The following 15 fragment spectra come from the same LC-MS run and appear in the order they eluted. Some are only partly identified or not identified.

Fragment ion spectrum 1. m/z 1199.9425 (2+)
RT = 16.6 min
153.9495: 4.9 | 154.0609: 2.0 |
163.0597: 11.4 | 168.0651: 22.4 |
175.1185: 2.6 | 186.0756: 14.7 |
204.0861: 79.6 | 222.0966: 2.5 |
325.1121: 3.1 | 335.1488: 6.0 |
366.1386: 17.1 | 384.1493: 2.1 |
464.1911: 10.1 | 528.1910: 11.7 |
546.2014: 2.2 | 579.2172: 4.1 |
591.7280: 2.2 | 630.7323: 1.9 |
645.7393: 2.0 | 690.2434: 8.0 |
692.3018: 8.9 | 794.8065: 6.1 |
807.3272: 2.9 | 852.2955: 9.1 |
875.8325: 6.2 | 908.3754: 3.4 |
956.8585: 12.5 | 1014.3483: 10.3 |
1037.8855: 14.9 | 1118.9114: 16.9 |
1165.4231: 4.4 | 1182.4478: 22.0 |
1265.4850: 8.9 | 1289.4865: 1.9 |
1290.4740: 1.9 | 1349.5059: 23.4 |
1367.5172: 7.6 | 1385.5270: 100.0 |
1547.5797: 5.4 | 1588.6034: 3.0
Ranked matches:
1) N(HexNAc2Hex5)C(cam)TDIDEC(cam)R: 90%
Calculated mass: 2397.8670 Da; Share of listed intensity explained: 73%; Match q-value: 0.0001
Fragment annotation: 175.1185 (y1); 335.1488 (y2); 464.1911 (y3); 579.2172 (y4); 692.3018 (y5); 807.3272 (y6); 908.3754 (y7); 168.0651 (HexNAc-2H2O); 186.0756 (HexNAc-H2O); 204.0861 (HexNAc); 366.1386 (HexHexNAc); 528.1910 (Hex2HexNAc); 591.7280 (Y0^2+); 794.8065 (Y2^2+); 875.8325 (Y3^2+); 956.8585 (Y4^2+); 1037.8855 (Y5^2+); 1182.4478 (Y0); 1385.5270 (Y1); 1588.6034 (Y2)

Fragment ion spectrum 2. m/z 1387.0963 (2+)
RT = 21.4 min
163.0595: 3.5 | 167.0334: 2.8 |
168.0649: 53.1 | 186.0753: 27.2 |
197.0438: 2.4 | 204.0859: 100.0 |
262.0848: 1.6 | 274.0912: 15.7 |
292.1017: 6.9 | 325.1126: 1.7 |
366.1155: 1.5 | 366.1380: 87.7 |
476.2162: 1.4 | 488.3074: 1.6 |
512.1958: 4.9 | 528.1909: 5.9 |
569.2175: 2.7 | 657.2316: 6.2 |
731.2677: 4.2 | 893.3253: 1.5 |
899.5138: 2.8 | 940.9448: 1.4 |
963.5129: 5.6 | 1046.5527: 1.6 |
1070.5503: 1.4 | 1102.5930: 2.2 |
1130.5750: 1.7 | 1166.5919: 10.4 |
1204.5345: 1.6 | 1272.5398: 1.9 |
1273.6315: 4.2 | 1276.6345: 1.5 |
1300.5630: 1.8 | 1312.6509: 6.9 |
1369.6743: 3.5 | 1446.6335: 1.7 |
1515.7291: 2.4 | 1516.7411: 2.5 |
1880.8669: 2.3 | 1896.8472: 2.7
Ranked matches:
1) NM(ox)TLLVEK with an N-glycan of about 1810 Da, composition not settled: 90%
Fragment annotation: 488.3074 (y4); 262.0848 (b2); 476.2162 (b4); 168.0649 (HexNAc-2H2O); 186.0753 (HexNAc-H2O); 204.0859 (HexNAc); 366.1380 (HexHexNAc); 512.1958 (HexHexNAcFuc); 528.1909 (Hex2HexNAc); 963.5129 (Y0); 1166.5919 (Y1); 1312.6509 (Y1+Fuc); 1369.6743 (Y2); 1515.7291 (Y2+Fuc); 1516.7411 (Y2+Fuc isotope)

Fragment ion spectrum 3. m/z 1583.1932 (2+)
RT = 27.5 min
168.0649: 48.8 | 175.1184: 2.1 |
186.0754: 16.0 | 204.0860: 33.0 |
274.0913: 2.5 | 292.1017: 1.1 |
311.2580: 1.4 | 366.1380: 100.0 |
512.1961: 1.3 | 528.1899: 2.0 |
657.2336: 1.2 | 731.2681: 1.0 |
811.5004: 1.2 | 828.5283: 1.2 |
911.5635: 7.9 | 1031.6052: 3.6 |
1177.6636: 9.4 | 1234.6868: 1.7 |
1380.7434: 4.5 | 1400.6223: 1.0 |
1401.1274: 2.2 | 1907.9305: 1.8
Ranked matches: unknown

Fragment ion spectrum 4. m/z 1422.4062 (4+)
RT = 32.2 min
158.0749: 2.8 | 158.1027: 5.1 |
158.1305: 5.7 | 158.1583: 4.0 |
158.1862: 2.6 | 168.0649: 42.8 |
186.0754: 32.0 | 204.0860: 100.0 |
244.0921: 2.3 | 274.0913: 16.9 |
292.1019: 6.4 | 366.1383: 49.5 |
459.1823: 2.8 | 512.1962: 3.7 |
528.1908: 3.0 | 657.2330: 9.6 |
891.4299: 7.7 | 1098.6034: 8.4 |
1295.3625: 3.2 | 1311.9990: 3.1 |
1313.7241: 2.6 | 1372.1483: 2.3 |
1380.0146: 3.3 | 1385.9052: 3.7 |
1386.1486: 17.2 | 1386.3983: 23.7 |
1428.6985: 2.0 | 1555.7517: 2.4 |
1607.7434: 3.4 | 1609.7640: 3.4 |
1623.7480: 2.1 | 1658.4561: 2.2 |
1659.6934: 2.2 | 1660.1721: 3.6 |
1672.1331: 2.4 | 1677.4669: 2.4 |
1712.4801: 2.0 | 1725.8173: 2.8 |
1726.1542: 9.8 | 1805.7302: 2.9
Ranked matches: no peptide assigned

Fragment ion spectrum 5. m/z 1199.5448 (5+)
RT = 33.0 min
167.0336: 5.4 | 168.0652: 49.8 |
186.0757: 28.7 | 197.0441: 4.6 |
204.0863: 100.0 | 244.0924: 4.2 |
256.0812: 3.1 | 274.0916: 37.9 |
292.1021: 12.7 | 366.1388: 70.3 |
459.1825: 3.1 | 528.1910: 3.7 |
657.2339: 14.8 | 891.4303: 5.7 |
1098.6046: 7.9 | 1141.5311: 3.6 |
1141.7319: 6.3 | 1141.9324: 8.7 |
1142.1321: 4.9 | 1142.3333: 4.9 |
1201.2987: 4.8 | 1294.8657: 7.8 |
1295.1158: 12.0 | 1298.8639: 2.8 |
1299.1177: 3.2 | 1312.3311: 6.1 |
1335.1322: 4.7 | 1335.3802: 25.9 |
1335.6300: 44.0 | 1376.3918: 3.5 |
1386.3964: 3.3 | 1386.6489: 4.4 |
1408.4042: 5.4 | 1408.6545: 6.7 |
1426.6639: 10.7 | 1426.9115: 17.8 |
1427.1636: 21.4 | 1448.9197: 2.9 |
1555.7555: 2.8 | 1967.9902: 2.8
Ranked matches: unassigned

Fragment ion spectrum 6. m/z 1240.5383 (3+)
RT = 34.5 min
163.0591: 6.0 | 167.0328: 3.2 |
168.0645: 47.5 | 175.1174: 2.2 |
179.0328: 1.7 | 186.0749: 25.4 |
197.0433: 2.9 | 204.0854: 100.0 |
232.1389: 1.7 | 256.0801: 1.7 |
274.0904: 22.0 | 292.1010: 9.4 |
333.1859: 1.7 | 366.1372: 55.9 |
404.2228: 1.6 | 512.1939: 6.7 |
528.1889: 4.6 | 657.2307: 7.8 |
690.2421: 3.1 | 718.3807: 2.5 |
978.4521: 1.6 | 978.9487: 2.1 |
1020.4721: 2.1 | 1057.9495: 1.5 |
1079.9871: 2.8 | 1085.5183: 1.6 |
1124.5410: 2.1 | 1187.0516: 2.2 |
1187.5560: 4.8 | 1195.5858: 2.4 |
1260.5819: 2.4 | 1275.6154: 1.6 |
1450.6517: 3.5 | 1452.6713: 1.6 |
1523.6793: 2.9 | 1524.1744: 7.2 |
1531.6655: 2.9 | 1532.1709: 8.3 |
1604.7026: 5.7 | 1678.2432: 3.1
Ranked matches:
1) ITPNNNGTYAC(cam)FVSNLATGR with an N-glycan of about 1550 Da, composition not settled: 90%
Fragment annotation: 175.1174 (y1); 232.1389 (y2); 333.1859 (y3); 404.2228 (y4); 718.3807 (y7); 1124.5410 (y10); 1195.5858 (y11); 978.4521 (y18^2+); 1452.6713 (b13); 1020.4721 (y19-NH3^2+); 168.0645 (HexNAc-2H2O); 186.0749 (HexNAc-H2O); 204.0854 (HexNAc); 366.1372 (HexHexNAc); 512.1939 (HexHexNAcFuc); 528.1889 (Hex2HexNAc); 1085.5183 (Y0^2+); 1187.0516 (Y1^2+); 1450.6517 (Y4^2+); 1531.6655 (Y5^2+); 978.9487 (y18^2+ isotope); 1187.5560 (Y1^2+ isotope); 1532.1709 (Y5^2+ isotope)

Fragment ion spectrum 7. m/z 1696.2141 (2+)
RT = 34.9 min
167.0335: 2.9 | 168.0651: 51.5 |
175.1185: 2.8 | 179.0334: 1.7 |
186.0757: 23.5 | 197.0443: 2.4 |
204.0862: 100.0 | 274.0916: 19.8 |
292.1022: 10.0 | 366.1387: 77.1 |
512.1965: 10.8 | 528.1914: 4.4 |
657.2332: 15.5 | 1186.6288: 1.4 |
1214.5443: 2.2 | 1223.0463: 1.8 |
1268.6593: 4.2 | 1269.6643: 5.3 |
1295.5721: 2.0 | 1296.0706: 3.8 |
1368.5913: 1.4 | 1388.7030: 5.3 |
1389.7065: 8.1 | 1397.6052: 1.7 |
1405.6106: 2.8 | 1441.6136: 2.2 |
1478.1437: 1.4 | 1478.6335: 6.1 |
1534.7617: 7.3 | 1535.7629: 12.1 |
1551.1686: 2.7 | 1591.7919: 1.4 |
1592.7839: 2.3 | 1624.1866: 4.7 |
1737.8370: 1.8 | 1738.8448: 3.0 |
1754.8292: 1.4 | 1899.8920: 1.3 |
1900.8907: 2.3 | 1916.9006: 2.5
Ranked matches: unknown

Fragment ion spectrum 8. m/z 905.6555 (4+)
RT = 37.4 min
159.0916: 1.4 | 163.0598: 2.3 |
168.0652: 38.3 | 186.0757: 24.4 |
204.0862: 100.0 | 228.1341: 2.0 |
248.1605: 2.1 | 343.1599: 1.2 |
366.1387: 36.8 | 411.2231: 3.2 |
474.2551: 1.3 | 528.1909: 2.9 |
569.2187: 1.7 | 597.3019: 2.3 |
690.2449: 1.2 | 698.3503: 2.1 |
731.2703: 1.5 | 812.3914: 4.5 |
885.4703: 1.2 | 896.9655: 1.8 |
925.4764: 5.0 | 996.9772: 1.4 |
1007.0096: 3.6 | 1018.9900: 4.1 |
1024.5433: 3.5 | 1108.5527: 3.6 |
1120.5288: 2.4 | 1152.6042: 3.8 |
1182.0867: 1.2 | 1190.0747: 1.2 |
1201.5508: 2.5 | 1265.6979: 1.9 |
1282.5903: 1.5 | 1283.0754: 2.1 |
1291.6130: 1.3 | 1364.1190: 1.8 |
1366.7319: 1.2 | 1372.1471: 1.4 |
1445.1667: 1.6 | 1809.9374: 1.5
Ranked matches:
1) LNDTTLQVLNTWYTK plus an N-glycan near 1810 Da; its composition is open: 90%
Fragment annotation: 248.1605 (y2); 411.2231 (y3); 597.3019 (y4); 698.3503 (y5); 812.3914 (y6); 925.4764 (y7); 1024.5433 (y8); 1152.6042 (y9); 1265.6979 (y10); 1366.7319 (y11); 228.1341 (b2); 343.1599 (b3); 885.4703 (b8); 168.0652 (HexNAc-2H2O); 186.0757 (HexNAc-H2O); 204.0862 (HexNAc); 366.1387 (HexHexNAc); 528.1909 (Hex2HexNAc); 1007.0096 (Y1^2+); 1108.5527 (Y2^2+); 1809.9374 (Y0); 159.0916 (W immonium)

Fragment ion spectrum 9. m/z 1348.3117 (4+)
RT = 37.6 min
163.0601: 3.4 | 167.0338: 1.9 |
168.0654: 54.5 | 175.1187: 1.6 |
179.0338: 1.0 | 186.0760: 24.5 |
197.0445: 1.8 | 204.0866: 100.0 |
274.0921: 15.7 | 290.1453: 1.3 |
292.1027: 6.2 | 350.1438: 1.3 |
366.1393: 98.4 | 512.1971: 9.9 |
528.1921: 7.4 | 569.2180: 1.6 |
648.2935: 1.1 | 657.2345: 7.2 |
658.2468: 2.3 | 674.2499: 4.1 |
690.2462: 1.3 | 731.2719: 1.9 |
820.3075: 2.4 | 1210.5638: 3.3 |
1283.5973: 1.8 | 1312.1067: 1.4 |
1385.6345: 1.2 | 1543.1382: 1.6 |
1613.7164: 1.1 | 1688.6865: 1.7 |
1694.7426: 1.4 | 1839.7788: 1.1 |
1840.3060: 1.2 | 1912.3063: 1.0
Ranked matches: unidentified

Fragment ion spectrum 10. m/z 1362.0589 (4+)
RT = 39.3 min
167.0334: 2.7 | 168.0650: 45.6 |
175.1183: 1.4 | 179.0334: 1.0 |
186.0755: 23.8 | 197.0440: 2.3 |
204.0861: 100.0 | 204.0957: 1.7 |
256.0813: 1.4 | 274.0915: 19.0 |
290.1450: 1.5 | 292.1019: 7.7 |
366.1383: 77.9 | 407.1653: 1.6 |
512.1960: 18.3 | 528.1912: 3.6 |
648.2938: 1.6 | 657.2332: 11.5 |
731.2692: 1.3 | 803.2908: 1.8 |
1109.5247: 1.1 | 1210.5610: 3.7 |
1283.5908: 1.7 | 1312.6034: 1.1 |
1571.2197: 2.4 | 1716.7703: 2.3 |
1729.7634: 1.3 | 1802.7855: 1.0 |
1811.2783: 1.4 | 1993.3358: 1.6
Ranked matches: unidentified

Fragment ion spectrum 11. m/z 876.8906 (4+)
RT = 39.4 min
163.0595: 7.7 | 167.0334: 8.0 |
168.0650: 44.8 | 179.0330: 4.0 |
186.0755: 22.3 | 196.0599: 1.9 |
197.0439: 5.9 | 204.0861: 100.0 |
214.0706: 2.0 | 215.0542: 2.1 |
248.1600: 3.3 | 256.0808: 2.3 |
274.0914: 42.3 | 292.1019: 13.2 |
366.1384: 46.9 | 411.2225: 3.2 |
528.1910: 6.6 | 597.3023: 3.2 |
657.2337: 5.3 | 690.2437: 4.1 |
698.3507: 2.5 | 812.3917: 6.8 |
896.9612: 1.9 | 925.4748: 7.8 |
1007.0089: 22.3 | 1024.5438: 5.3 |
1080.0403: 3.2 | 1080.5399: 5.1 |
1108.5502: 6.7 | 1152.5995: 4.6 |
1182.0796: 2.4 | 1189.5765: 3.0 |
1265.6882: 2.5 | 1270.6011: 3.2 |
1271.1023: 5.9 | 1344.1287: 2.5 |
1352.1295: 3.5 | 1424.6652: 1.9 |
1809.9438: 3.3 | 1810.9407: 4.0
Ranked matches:
1) LN(HexNAc3Hex4Fuc1NeuAc1)DTTLQVLNTWYTK: 90%
Calculated mass: 3503.5336 Da; Share of listed intensity explained: 88%; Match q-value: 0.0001
Fragment annotation: 248.1600 (y2); 411.2225 (y3); 597.3023 (y4); 698.3507 (y5); 812.3917 (y6); 925.4748 (y7); 1024.5438 (y8); 1152.5995 (y9); 1265.6882 (y10); 168.0650 (HexNAc-2H2O); 186.0755 (HexNAc-H2O); 204.0861 (HexNAc); 274.0914 (NeuAc-H2O); 292.1019 (NeuAc); 366.1384 (HexHexNAc); 528.1910 (Hex2HexNAc); 657.2337 (HexHexNAcNeuAc); 1007.0089 (Y1^2+); 1080.0403 (Y1+Fuc^2+); 1108.5502 (Y2^2+); 1189.5765 (Y3^2+); 1270.6011 (Y4^2+); 1809.9438 (Y0); 1080.5399 (Y1+Fuc^2+ isotope); 1271.1023 (Y4^2+ isotope); 1810.9407 (Y0 isotope)

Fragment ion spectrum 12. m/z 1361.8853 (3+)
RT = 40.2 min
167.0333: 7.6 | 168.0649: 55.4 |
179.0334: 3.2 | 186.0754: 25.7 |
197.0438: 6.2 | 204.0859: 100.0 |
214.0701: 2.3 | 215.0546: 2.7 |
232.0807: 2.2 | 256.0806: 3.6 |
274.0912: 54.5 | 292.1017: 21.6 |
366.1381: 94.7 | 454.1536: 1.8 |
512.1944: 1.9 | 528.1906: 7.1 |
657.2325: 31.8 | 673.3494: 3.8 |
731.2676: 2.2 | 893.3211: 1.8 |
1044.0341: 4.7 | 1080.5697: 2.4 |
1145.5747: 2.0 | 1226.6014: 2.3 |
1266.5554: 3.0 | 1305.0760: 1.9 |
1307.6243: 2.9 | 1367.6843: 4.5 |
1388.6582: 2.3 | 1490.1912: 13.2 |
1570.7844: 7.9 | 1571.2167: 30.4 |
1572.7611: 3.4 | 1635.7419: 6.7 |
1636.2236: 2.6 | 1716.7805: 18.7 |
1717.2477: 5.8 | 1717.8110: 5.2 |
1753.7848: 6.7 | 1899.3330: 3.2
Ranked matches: none found

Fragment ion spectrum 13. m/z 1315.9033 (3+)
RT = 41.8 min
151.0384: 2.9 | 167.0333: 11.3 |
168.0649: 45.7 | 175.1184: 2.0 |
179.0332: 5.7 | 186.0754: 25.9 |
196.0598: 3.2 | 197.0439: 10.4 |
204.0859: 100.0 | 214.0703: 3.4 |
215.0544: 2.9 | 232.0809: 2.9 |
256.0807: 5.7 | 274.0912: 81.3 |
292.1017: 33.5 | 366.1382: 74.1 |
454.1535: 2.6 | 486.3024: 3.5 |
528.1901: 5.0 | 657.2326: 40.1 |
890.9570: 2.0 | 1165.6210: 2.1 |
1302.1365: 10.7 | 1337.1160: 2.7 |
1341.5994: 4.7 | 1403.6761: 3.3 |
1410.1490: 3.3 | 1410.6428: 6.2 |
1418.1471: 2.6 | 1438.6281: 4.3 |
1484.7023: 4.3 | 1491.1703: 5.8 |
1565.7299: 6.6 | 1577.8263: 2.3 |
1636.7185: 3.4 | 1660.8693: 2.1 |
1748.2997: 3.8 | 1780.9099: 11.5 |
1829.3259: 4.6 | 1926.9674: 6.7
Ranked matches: no reliable match

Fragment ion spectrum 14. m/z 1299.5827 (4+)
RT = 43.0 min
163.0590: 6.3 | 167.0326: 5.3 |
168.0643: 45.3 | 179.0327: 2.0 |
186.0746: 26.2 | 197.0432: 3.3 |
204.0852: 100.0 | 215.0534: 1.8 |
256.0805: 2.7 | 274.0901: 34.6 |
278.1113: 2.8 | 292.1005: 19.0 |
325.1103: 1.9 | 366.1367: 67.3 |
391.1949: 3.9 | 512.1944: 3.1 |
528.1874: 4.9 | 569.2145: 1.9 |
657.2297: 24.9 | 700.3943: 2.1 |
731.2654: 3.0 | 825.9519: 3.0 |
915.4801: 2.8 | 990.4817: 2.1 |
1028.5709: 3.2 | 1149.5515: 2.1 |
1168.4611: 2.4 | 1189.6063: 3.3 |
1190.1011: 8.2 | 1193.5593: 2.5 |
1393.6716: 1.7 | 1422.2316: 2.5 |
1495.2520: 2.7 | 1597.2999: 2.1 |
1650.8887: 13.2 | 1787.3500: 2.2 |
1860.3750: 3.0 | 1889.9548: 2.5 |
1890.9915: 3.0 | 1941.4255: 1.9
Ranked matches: no reliable match

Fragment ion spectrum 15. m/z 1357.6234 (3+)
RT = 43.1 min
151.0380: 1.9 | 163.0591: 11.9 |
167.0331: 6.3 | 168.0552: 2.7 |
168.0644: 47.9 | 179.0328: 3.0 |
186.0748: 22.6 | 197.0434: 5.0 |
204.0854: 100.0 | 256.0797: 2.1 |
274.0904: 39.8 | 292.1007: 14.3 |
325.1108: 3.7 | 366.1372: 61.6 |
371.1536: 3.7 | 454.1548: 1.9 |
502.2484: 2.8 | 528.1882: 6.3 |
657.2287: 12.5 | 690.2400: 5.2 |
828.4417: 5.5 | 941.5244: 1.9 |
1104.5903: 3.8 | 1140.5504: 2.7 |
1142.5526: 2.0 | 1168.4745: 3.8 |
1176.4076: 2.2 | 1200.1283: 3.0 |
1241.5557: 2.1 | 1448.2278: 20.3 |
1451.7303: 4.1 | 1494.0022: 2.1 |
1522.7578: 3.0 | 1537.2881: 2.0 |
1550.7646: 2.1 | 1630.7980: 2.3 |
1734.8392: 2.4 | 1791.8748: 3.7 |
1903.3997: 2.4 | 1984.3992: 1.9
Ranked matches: none found

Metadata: Digestion was done with trypsin. Ions fragmented via HCD.